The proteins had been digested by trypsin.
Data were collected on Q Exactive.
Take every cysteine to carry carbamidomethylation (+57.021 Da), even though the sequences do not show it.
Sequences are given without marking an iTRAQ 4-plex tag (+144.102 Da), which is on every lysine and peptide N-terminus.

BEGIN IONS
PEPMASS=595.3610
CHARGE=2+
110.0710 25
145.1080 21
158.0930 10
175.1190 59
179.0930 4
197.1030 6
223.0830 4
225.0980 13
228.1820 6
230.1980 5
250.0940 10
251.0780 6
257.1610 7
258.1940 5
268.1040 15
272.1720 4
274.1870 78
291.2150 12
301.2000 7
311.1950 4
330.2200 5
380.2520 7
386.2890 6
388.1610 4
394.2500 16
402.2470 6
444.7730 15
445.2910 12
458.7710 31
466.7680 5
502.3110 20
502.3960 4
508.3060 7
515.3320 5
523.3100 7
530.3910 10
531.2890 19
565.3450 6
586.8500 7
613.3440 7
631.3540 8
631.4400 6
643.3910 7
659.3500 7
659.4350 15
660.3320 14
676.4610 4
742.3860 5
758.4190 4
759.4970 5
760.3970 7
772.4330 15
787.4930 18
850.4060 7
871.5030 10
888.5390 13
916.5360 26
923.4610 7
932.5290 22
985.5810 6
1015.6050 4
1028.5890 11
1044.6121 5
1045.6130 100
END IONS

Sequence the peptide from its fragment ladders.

A neutral mass of 1188.707 Da follows from the precursor at m/z 595.3610 with charge 2+.

The y series goes from the C-terminus, and its starting value is water plus a proton (19.018):
y1 175.1190: +156.1012 = R
y2 274.1870: +99.0680 = V
y4 531.2890: +257.1020 = a gap that fits A + W, or C(+57.02) + P, or E + Q (order open)
y5 660.3320: +129.0430 = E
y6 932.5290: +272.1970 = K(+144.10)
MH+ minus the last y ion: 257.19 = L/I with the terminal +144.10

b series read N-terminus first; origin at a proton (1.007):
b1 258.1940: +257.1867 = L/I with the terminal +144.10
b2 530.3910: +272.1970 = K(+144.10)
b3 659.4350: +129.0440 = E
b4 787.4930: +128.0580 = Q
b5 916.5360: +129.0430 = E
b6 1015.6050: +99.0690 = V
The last b ion falls 156.10 short of MH+ minus water, which corresponds to R

Peptide: LKEQEVR | calculated mass: 1188.707 Da. Telling L from I takes more than these masses.

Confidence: confident, 99%
Fragment assignments: whole tag = 145.1080, y1-NH3 = 158.0930, y1 = 175.1190, a1 = 230.1980, y2-NH3 = 257.1610, b1 = 258.1940, y2 = 274.1870, b4(2+) = 394.2500, int(KE) = 402.2470, b5(2+) = 458.7710, y6(2+) = 466.7680, a2 = 502.3960, b6(2+) = 508.3060, b2 = 530.3910, y4 = 531.2890, precursor-NH3(2+) = 586.8500, a3 = 631.4400, int(KEQE) = 659.3500, b3 = 659.4350, y5 = 660.3320, a4 = 759.4970, b4 = 787.4930, a5 = 888.5390, b5 = 916.5360, y6 = 932.5290, b6 = 1015.6050